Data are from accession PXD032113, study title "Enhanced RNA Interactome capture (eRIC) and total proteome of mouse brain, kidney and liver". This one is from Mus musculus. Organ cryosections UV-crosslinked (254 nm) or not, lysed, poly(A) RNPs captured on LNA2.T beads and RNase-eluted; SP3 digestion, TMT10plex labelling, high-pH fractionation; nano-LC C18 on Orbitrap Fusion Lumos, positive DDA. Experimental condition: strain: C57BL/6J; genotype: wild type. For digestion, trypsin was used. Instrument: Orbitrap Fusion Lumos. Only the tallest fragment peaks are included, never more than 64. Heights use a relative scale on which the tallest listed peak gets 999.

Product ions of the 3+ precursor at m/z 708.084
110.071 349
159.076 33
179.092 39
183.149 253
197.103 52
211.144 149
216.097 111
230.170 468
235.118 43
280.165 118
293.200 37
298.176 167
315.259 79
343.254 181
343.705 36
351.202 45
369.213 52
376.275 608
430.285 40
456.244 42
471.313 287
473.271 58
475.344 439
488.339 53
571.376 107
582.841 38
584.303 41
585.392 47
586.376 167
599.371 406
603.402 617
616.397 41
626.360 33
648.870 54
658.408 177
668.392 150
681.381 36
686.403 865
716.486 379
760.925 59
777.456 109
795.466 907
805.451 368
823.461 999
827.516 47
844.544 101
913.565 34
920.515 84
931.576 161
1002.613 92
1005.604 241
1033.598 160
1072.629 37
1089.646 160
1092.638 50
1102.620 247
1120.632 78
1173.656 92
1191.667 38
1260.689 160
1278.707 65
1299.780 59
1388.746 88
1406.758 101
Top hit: [+229.1629]-LQQSHPLSASQIQVK[+229.1629] (confident, 99%)
PTMs: a TMT 6/10/11-plex tag on the N-terminus and a TMT 6/10/11-plex tag on K15
Chemical formula: C88[13C]8H162N24[15N]2O27
Share of listed intensity explained: 94%
Bonds covered: 14 of 14
Measured neutral mass: 2121.230 Da
Residues the ladder does not order: none
Fragment annotation: 823.461 [b5]; 795.466 [a5]; 686.403 [b4]; 603.402 [y3]; 376.275 [y1]; 230.170 [tag ion]; 475.344 [y2]; 599.371 [b3]; 716.486 [y4]; 805.451 [b5-H2O]; 110.071 [imm(H)]; 471.313 [b2]; 183.149 [int(PL-CO)]; 1102.620 [b8-H2O]; 1005.604 [a7]; 343.254 [b1]; 658.408 [a4]; 298.176 [int(PLS)]; 586.376 [y3-NH3]; 931.576 [y6]; 1089.646 [y8]; 1260.689 [b10-H2O]; 1033.598 [b7]; 668.392 [b4-H2O]; 211.144 [int(PL)]; 280.165 [int(PLS-H2O)]; 216.097 [int(QS)]; 571.376 [a3]; 1406.758 [b11]; 844.544 [y5]; 1002.613 [y7]; 1173.656 [b9-H2O]; 1388.746 [b11-H2O]; 920.515 [b6]; 315.259 [a1]; 1120.632 [b8]; 1278.707 [b10]; 1299.780 [y10]; 369.213 [int(PLSA)]; 1092.638 [a8]; 827.516 [y5-NH3]; 585.392 [y3-H2O]; 235.118 [int(HP)]; 456.244 [int(PLSAS)]; 584.303 [int(PLSASQ)]; 1191.667 [b9]; 1072.629 [y8-NH3]; 913.565 [y6-H2O]; 159.076 [int(SA)]